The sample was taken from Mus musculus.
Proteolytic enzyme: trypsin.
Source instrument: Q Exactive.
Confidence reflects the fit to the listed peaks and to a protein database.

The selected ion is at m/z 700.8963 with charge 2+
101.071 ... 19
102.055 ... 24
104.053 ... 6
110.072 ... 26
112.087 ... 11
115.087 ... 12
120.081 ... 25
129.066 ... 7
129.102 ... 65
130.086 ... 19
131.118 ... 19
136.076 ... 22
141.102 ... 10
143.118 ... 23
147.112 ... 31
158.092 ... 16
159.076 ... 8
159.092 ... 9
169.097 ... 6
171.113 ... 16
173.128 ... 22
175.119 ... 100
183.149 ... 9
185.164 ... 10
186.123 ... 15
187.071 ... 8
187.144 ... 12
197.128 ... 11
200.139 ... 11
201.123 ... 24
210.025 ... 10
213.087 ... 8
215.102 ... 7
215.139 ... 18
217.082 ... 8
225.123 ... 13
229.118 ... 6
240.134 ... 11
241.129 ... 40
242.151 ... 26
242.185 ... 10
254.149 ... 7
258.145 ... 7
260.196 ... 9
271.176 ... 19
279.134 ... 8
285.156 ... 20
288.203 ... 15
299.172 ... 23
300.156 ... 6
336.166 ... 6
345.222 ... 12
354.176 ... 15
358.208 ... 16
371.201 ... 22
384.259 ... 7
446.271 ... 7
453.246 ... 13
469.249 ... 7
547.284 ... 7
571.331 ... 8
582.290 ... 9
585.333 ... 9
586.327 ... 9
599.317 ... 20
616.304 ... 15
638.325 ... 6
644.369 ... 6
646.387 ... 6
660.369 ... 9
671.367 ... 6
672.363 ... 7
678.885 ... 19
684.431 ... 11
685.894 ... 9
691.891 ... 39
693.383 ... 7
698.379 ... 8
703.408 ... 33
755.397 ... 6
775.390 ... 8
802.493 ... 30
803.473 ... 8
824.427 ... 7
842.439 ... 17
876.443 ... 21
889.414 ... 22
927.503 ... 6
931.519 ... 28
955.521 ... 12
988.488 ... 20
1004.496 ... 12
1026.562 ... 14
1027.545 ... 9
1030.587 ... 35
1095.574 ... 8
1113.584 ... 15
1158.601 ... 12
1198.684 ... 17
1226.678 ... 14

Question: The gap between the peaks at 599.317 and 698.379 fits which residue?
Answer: The observed gap, 99.062, agrees with the residue mass of valine (V), 99.068.

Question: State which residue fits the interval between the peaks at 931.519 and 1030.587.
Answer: The gap comes to 99.068. The residue that fits is valine (V), residue mass 99.068.

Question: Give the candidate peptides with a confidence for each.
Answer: [+42.0106]-ATRVEVGSIASLR
Conf.: 0.99

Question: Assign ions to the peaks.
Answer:
175.119: y1
288.203: y2
446.271: y4
646.387: y6
703.408: y7
802.493: y8
931.519: y9
1030.587: y10
644.369: y12^2
215.102: b2
371.201: b3
599.317: b5
698.379: b6
755.397: b7
842.439: b8
955.521: b9
1026.562: b10
1113.584: b11
1226.678: b12
158.092: y1-17
271.176: y2-17
358.208: y3-17
585.333: y11-17^2
354.176: b3-17
453.246: b4-17
582.290: b5-17
824.427: b8-18
1095.574: b11-18
1198.684: a12
691.891: prec-18^2
240.134: int GSI-18
258.145: int GSI
102.055: Imm-E
112.087: Imm-R-17